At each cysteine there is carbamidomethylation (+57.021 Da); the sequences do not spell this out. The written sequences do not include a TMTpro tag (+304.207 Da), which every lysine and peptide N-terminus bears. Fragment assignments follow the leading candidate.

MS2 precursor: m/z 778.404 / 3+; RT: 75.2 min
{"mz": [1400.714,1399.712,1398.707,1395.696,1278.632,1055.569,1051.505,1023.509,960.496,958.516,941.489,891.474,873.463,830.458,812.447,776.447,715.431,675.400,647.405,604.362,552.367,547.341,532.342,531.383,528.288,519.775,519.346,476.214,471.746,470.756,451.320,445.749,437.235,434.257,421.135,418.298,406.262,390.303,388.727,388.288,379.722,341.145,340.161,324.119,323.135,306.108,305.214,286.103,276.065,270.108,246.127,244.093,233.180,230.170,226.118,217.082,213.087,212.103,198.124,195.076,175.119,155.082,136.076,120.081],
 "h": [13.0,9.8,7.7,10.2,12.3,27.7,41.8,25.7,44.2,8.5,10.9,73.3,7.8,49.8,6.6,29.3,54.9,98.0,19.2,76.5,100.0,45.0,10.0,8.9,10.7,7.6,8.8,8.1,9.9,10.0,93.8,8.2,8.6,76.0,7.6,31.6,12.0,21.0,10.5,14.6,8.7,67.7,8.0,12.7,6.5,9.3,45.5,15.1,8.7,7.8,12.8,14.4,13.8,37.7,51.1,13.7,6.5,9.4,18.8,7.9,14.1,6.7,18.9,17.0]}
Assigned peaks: 552.367 is y2, 675.400 is b4, 451.320 is y1, 604.362 is b3, 434.257 is b1, 891.474 is b6, 341.145 is internal PQD, 715.431 is y3, 226.118 is internal PQ, 830.458 is y4, 305.214 is whole tag, 547.341 is b2, 1051.505 is b7, 776.447 is b5, 1055.569 is y6, 1023.509 is a7, 647.405 is a4, 136.076 is immonium Y, 198.124 is internal PQ-CO, 244.093 is internal QD, 217.082 is internal TD, 1278.632 is b9, 406.262 is a1, 941.489 is y5-NH3, 528.288 is y6 2+, 470.756 is y5-H2O 2+, 212.103 is internal NP, 519.346 is a2, 276.065 is internal DC, 958.516 is y5, 340.161 is internal NPQ, 873.463 is b6-H2O, 519.775 is y6-NH3 2+, 812.447 is y4-H2O
Hits: {"ELGATDCINPQDYTK": "99%"}
Matched intensity: 74%
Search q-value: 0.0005
Neutral mass: 2332.190 Da
Residues the ladder does not order: I8-N9

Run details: Organism: Rattus norvegicus. Enzymatic digestion was performed using trypsin. Acquired on Q Exactive HF with HCD.